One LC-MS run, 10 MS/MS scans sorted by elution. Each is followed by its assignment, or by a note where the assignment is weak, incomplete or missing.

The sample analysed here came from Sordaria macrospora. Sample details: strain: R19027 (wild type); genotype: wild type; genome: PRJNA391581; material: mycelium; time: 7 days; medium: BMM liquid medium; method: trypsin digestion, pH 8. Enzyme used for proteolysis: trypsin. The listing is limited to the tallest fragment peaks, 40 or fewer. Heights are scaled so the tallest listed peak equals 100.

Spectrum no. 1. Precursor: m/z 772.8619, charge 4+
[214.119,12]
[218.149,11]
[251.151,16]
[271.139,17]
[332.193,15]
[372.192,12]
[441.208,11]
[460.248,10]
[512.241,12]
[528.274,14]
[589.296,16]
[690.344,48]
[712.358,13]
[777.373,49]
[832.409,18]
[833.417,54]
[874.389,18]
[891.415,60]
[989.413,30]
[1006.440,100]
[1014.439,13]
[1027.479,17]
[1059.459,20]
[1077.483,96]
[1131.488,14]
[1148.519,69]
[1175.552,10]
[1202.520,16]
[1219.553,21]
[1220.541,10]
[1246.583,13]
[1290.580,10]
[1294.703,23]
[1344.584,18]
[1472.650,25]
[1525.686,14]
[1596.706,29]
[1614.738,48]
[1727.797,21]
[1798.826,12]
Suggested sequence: AAQTSAADQDQKEQAAIAAAAADNSTQ(deam)QNAK [moderate]; alternatively AAQTSAADQDQKEQAAIAAAAADNSTQQ(deam)NAK [very weak]
Explained peaks for the leading candidate: 1006.440 -> y9 | 1077.483 -> y10 | 1148.519 -> y11 | 891.415 -> y8 | 777.373 -> y7 | 1614.738 -> b16 | 690.344 -> y6 | 989.413 -> y9-NH3 | 1596.706 -> b16-H2O | 1472.650 -> b14 | 1727.797 -> b17 | 1219.553 -> y12 | 1059.459 -> y10-H2O | 1344.584 -> b13 | 874.389 -> y8-NH3 | 271.139 -> b3 | 1202.520 -> y12-NH3 | 589.296 -> y5 | 332.193 -> y3 | 1131.488 -> y11-NH3 | 1525.686 -> b15-H2O | 372.192 -> b4 | 214.119 -> internal AAA | 512.241 -> b6-H2O | 1798.826 -> b18 | 441.208 -> b5-H2O | 218.149 -> y2 | 1290.580 -> y13 | 460.248 -> y4

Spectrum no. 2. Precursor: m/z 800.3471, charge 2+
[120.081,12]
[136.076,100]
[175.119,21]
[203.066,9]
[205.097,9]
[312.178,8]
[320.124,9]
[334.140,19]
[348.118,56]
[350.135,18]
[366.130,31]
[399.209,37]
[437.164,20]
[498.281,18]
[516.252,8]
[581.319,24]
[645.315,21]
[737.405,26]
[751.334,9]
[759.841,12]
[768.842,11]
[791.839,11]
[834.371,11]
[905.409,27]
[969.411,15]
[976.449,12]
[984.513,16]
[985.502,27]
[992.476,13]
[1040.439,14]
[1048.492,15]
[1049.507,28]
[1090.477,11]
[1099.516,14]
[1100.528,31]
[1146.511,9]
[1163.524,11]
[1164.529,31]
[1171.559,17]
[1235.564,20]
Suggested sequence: DSYADGW(kyn)GVM(ox)VSHR [strong]
Explained peaks: 136.076 -> Y immonium | 348.118 -> b3-H2O | 399.209 -> y3 | 366.130 -> b3 | 737.405 -> y7-CH4SO | 581.319 -> y5-CH4SO | 175.119 -> y1 | 645.315 -> y5 | 437.164 -> b4 | 350.135 -> internal YAD | 498.281 -> y4 | 1048.492 -> y9 | 1163.524 -> y10 | 791.839 -> p-NH3(2+) | 203.066 -> b2 | 312.178 -> y2

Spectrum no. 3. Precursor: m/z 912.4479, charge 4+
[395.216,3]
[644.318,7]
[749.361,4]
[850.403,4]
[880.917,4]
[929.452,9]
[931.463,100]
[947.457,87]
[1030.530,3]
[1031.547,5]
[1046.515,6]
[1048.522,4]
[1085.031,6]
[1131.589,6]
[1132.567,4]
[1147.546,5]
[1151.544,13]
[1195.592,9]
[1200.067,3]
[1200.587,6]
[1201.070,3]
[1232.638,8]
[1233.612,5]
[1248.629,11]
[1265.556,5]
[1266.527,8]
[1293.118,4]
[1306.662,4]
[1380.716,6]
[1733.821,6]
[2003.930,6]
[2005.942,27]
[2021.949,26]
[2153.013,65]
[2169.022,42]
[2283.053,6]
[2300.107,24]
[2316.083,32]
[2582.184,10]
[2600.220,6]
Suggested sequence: HTRPGLLSM(ox)AN(deam)AGPNTNGSQFFVTTVPTSWLDGR [weak]; alternatively HTRPGLLSMAN(deam)AGPNTNGSQFFVTTVPTSW(ox)LDGR [very weak]; alternatively HTRPGLLSM(ox)ANAGPNTN(deam)GSQFFVTTVPTSWLDGR [very weak]; alternatively HTRP(ox)GLLSMAN(deam)AGPNTNGSQFFVTTVPTSWLDGR [very weak]
Explained peaks for the leading candidate: 931.463 -> y8 | 947.457 -> b19(2+) | 2169.022 -> b21 | 2316.083 -> b22 | 2021.949 -> b20 | 1248.629 -> b12-H2O | 1195.592 -> b11 | 1232.638 -> y11 | 2600.220 -> b25-NH3 | 1085.031 -> b21(2+) | 2003.930 -> b20-H2O | 1131.589 -> y10 | 1048.522 -> y19-NH3(2+) | 395.216 -> b3 | 1030.530 -> y9

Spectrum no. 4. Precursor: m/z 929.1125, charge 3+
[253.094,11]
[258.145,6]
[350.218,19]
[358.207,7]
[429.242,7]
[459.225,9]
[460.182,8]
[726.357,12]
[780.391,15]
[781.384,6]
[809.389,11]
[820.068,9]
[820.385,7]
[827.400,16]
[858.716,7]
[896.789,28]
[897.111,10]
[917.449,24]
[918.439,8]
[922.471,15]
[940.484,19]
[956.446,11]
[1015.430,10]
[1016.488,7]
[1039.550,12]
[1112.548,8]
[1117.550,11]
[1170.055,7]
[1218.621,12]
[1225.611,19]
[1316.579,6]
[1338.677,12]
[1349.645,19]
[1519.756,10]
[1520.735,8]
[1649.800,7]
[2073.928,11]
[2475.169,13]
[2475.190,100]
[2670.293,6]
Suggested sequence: VIHDNFTIVEGLMTTVHSYTAT(ph)QK [moderate]; alternatively VIHDNFTIVEGLMTTVHS(ph)YTATQK [very weak]; alternatively VIHDNFTIVEGLMTTVHSYT(ph)ATQK [very weak]
Explained peaks for the leading candidate: 2475.190 -> y22-H3PO4 | 917.449 -> y8-H3PO4 | 350.218 -> b3 | 1225.611 -> b11 | 1349.645 -> y12-H3PO4 | 940.484 -> b8 | 827.400 -> b7 | 922.471 -> b8-H2O | 780.391 -> y7-H3PO4 | 1218.621 -> y11-H3PO4 | 1039.550 -> b9 | 726.357 -> b6 | 809.389 -> b7-H2O | 253.094 -> internal HD | 1117.550 -> y10-H3PO4 | 1015.430 -> y8 | 1519.756 -> y14-H3PO4 | 459.225 -> y8-H3PO4(2+) | 358.207 -> y3-H3PO4 | 429.242 -> y4-H3PO4 | 258.145 -> y2-NH3 | 1316.579 -> y11

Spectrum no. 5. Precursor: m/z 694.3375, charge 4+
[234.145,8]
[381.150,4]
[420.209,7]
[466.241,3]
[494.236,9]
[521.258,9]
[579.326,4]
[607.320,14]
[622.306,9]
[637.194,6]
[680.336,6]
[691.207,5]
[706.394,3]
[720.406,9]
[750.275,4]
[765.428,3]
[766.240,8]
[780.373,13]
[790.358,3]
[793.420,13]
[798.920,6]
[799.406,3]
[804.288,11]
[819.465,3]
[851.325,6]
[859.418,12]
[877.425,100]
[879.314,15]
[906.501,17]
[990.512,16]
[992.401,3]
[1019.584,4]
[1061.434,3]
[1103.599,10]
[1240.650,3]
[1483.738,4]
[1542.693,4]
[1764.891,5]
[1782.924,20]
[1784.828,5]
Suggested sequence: IC(gsh)EDILSVLDQHLIPSATTGESK [strong]
Explained peaks: 877.425 -> y9 | 1782.924 -> y17 | 990.512 -> y10 | 879.314 -> b5 | 780.373 -> y8 | 859.418 -> y9-H2O | 1103.599 -> y11 | 622.306 -> y6 | 494.236 -> internal LDQH | 521.258 -> y5 | 766.240 -> b4 | 234.145 -> y2 | 420.209 -> y4 | 851.325 -> a5 | 798.920 -> y15(2+) | 1764.891 -> y17-H2O | 1784.828 -> b13 | 381.150 -> internal DQH | 1483.738 -> y14 | 1061.434 -> b7-H2O | 1240.650 -> y12 | 992.401 -> b6

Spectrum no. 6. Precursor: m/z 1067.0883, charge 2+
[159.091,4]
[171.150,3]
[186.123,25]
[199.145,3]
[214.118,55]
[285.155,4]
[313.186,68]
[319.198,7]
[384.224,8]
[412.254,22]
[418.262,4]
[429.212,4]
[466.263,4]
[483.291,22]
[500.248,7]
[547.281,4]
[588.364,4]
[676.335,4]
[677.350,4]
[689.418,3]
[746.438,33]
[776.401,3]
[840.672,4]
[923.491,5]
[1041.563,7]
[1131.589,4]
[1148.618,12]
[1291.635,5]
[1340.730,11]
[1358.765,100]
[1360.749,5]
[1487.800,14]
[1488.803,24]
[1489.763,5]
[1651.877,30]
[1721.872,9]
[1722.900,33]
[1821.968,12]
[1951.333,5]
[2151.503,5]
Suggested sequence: NVVVAYEPIW(diox)AIGTGLVATK [strong]
Explained peaks: 1358.765 -> y13 | 313.186 -> b3 | 214.118 -> b2 | 746.438 -> y8 | 186.123 -> a2 | 1488.803 -> y14 13C | 483.291 -> b5 | 412.254 -> b4 | 1487.800 -> y14 | 1148.618 -> y11 | 319.198 -> y3 | 500.248 -> internal PIW(diox)A | 588.364 -> y6 | 159.091 -> W immonium | 466.263 -> b5-NH3 | 418.262 -> y4 | 429.212 -> internal PIW(diox) | 171.150 -> internal VV-CO | 689.418 -> y7 | 199.145 -> internal VV

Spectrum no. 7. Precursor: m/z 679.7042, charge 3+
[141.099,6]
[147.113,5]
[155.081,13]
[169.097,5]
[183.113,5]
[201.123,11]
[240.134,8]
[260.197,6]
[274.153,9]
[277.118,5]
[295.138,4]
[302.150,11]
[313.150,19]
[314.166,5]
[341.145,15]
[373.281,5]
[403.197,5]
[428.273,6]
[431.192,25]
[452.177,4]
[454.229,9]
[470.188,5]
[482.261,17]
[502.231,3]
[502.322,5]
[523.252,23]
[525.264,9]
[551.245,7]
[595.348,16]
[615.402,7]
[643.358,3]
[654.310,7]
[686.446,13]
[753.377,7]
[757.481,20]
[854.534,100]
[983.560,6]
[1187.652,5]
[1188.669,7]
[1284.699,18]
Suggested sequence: EVSD(-h2o)GVIAPGFEPAAIEILK [moderate]; alternatively EVS(-h2o)DGVIAPGFEPAAIEILK [very weak]; alternatively E(-h2o)VSDGVIAPGFEPAAIEILK [very weak]
Explained peaks for the leading candidate: 854.534 -> y8 | 431.192 -> internal PGFE | 757.481 -> y7 | 482.261 -> internal PAAIE | 595.348 -> internal PAAIEI | 341.145 -> internal VSD(-h2o)G | 155.081 -> internal PG | 686.446 -> y6 | 302.150 -> internal PGF | 201.123 -> a2 | 240.134 -> internal PAA | 753.377 -> b8 | 551.245 -> b6-H2O | 615.402 -> y5 | 260.197 -> y2 | 470.188 -> b5 | 147.113 -> y1 | 1187.652 -> y11 | 502.322 -> y4 | 373.281 -> y3 | 169.097 -> internal AP | 277.118 -> internal FE | 452.177 -> b5-H2O

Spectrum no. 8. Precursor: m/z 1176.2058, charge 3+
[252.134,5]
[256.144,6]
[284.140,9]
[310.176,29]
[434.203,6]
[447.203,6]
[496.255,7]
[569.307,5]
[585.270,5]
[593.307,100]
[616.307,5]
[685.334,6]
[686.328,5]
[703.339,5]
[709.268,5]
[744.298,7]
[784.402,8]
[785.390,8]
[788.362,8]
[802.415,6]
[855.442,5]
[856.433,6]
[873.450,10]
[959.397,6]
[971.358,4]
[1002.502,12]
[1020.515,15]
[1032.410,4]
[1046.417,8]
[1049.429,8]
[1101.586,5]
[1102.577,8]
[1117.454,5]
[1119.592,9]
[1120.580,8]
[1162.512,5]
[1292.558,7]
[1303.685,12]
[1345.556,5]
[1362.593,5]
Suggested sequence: VGYNPATVAFVPISGFNGDNM(ox)LEASTNC(triox)PWYK [weak]
Explained peaks: 593.307 -> y4 | 310.176 -> y2 | 1020.515 -> b10 | 1002.502 -> b10-H2O | 873.450 -> b9 | 284.140 -> internal PW | 1119.592 -> b11 | 784.402 -> b8-H2O | 1102.577 -> b11-NH3 | 785.390 -> b8-NH3 | 1046.417 -> y8 | 496.255 -> y3 | 744.298 -> y5 | 447.203 -> internal PWY | 434.203 -> b4 | 256.144 -> internal PW-CO | 856.433 -> b9-NH3 | 802.415 -> b8 | 685.334 -> b7-H2O | 959.397 -> y7 | 1101.586 -> b11-H2O | 703.339 -> b7 | 1117.454 -> y9 | 855.442 -> b9-H2O | 585.270 -> b6-NH3 | 616.307 -> internal PISGFN | 686.328 -> b7-NH3

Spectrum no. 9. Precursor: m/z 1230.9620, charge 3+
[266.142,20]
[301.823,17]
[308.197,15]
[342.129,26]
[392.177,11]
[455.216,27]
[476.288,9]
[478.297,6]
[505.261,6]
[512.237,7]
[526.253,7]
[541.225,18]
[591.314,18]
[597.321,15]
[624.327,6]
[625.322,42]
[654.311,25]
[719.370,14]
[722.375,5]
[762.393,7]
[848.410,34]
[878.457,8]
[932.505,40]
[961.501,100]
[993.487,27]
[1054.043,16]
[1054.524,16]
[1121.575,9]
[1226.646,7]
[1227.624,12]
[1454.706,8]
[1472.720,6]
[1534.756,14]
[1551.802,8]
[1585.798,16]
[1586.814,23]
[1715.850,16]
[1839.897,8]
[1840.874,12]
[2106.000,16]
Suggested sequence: VAPDQ(deam)LPPLPANEELPPAPIDSSIDKWFFISGASA [weak]
Explained peaks: 625.322 -> b6 | 932.505 -> b9 | 455.216 -> internal PDQ(deam)L | 342.129 -> internal PDQ(deam) | 654.311 -> internal PANEEL | 1586.814 -> b15 13C | 541.225 -> internal PANEE | 591.314 -> internal PPAPID | 1585.798 -> b15 | 597.321 -> a6 | 308.197 -> internal LPP | 392.177 -> y5 | 476.288 -> internal PPLPA | 1454.706 -> b14-H2O | 512.237 -> b5 | 505.261 -> y6 | 1472.720 -> b14 | 722.375 -> b7

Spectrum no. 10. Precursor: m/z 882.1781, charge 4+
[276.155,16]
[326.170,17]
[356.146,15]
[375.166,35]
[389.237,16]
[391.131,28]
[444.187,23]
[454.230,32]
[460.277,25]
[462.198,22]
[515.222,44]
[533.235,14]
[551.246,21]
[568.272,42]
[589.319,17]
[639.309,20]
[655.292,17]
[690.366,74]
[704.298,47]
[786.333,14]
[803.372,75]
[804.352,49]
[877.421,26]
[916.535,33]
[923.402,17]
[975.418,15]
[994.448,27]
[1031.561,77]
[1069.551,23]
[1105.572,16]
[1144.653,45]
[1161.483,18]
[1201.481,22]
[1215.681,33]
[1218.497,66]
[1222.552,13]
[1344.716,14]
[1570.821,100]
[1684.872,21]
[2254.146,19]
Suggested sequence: (+26)-YGQSAGNVGDEGGVAPDIQNPEEALDLITEAIEK [strong]
Explained peaks: 1570.821 -> y14 | 1031.561 -> y9 | 803.372 -> b8 | 690.366 -> y6 | 1218.497 -> b13 | 704.298 -> b7 | 1144.653 -> y10 | 515.222 -> b5-H2O | 568.272 -> internal PDIQN | 375.166 -> b3 | 916.535 -> y8 | 1215.681 -> y11 | 454.230 -> internal PDIQ | 460.277 -> y4 | 444.187 -> b4-H2O | 1069.551 -> y19(2+) | 462.198 -> b4 | 1201.481 -> b13-NH3 | 1684.872 -> y15 | 1161.483 -> b12 | 655.292 -> internal PEEALD | 589.319 -> y5 | 326.170 -> internal PDI | 276.155 -> y2 | 389.237 -> y3 | 356.146 -> internal PEE | 975.418 -> b10 | 533.235 -> b5 | 1344.716 -> y12